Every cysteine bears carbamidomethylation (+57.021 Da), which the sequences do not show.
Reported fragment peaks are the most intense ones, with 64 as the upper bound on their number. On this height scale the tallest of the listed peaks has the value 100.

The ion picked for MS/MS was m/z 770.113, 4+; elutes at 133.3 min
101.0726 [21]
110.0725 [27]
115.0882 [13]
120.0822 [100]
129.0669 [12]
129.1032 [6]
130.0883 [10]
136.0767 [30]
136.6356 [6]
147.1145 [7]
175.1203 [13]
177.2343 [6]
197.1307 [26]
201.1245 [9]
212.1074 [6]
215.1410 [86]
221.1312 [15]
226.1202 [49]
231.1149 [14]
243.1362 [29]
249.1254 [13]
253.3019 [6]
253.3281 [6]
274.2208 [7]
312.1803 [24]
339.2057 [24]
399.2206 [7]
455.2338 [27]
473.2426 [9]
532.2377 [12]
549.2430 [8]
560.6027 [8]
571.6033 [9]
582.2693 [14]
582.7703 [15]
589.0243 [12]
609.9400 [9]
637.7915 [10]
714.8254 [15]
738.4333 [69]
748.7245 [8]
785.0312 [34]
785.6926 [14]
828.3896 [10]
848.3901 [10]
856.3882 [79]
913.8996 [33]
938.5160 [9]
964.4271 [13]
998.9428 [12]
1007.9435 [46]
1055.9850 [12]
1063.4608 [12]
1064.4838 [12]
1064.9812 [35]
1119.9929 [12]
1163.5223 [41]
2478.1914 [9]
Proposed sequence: EIFTFSPQISTN[+0.9840]GPEHQPNGETHESHR
Chance of being right: 0.90
PTMs: deamidation on N12
Protein match: Calcium-activated chloride channel regulator 2 (CLCA2, Q9UQC9)
Order not shown by the fragments: E1-I2, F3-S6, P7-Q8, G13-E15, H16-Q17, P18-S25
Peak identities: 175.1203: y_1+ | 312.1803: y_2+ | 1163.5223: y_10+ | 582.2693: y_10++ | 714.8254: y_12++ | 856.3882: y_15++ | 913.8996: y_16++ | 964.4271: y_17++ | 1007.9435: y_18++ | 1064.4838: y_19++ | 785.0312: y_21+++ | 243.1362: b_2+ | 998.9428: y_18-H2O++ | 1119.9929: y_20-NH3++ | 473.2426: b_4-H2O+ | 215.1410: a_2+ | 201.1245: int. IS | 221.1312: int. FT-CO | 226.1202: int. PQ | 231.1149: int. FT-H2O | 249.1254: int. FT | 339.2057: int. PQI | 101.0726: Q immonium | 110.0725: H immonium | 120.0822: F immonium | 582.7703: y_10++ iso1

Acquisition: The sample was taken from Homo sapiens. Recorded for this sample: material: cell line. Enzymatic digestion was performed using trypsin. Tandem mass spectra were obtained by HCD.